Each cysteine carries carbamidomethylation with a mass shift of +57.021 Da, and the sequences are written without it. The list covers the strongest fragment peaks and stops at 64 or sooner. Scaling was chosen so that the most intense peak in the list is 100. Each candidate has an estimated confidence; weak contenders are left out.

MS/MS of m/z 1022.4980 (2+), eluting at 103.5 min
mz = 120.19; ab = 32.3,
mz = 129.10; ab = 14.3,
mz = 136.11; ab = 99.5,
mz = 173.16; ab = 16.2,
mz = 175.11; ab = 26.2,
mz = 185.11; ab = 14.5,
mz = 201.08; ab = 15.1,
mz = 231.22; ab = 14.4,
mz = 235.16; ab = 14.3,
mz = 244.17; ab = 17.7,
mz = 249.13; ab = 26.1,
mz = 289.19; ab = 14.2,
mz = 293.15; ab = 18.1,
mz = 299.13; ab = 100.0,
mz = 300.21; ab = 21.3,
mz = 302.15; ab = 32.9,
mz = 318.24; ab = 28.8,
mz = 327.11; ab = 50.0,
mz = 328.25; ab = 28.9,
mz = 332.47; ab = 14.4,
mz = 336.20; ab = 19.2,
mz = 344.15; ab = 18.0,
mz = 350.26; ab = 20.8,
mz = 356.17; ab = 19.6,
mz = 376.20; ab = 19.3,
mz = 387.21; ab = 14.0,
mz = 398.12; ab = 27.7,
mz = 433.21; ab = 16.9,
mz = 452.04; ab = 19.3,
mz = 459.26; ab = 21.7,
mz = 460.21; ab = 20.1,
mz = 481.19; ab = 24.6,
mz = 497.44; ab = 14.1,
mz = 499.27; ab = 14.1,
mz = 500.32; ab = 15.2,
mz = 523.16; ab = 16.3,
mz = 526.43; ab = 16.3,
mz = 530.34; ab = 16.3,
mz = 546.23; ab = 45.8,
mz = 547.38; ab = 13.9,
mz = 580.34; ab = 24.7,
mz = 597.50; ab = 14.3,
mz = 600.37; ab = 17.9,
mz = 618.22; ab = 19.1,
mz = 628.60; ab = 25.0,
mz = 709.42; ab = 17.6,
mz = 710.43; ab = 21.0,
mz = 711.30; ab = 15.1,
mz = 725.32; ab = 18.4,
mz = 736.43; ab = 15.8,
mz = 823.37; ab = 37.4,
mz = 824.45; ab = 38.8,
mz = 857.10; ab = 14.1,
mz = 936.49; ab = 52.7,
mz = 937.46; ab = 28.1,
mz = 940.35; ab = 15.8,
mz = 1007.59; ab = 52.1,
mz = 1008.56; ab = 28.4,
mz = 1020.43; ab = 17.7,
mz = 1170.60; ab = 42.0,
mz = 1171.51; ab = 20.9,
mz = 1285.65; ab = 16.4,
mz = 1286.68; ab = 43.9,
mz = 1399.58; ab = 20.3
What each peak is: 175.11 is y1 +R, 289.19 is y2 +N, 459.26 is y4 +GL, 546.23 is y5 +S, 709.42 is y6 +Y, 823.37 is y7 +N, 936.49 is y8 +I, 1007.59 is y9 +A, 1170.60 is y10 +Y, 1285.65 is y11 +D, 327.11 is b2 +YY, 398.12 is b3 +A, 499.27 is b4 +T, 481.19 is b4-H2O, 299.13 is a2, 618.22 is a5, 120.19 is F immonium, 547.38 is y5 isotope, 937.46 is y8 isotope, 1008.56 is y9 isotope, 1171.51 is y10 isotope
ID: YYATFLDYAINYSGLNR [99%]
Mods: none
Formula: C96H134N22O28
Calculated monoisotopic mass: 2042.9738 Da
Matched intensity: 43%
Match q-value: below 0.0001
Protein: Uncharacterized protein (SPN3US_0170, G5DER3)
Residues: 1158-1174
Organism: Salmonella phage
Neutral mass: 2042.981 Da
Order not shown by the fragments: F5-L6, G14-L15

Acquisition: Sample species: Salmonella phage SPN3US. Sample conditions: material: cells; medium: M9CA medium with glucose. The peptides result from digestion with trypsin. Acquisition instrument: Orbitrap Fusion Lumos. Fragment m/z values are accurate only to about 0.5.